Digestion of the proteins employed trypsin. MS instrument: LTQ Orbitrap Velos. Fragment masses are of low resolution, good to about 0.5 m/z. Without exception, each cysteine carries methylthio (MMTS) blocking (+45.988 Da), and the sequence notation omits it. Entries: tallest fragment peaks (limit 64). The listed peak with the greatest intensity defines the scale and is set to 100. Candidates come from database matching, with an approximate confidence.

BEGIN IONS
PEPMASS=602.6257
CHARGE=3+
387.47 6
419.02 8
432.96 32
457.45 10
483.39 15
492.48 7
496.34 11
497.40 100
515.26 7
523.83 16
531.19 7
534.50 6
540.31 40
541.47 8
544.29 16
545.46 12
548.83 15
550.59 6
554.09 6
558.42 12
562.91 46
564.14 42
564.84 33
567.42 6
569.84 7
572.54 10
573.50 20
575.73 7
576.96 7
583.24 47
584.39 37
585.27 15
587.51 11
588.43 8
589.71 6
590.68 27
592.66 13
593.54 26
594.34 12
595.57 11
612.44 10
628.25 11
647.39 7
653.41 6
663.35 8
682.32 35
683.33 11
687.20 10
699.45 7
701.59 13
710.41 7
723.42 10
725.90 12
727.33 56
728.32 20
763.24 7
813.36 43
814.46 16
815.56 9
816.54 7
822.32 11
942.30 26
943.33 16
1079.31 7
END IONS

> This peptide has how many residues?
The peptide is 15 residues long.

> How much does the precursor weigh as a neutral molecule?
Result 1804.855 Da; calc: (m/z − 1.00728) × 3.

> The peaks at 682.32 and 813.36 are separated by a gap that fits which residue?
Gap 131.04: methionine (M), residue mass 131.04.

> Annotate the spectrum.
496.34 y4, 583.24 y5 +S, 682.32 y6 +V, 813.36 y7 +M, 942.30 y8 +E, 540.31 y9^2+ +H, 589.71 y10^2+ +V, 515.26 b4, 628.25 b5 +L, 727.33 b6 +V, 432.96 b7^2+ +H, 497.40 b8^2+ +E, 562.91 b9^2+ +M, 612.44 b10^2+ +V, 531.19 y9-18^2+, 725.90 b13-18^2+, 683.33 y6 13C, 728.32 b6 13C, 814.46 y7 13C, 943.33 y8 13C

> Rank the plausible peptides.
DRDQLVHEMVSTGYR 99%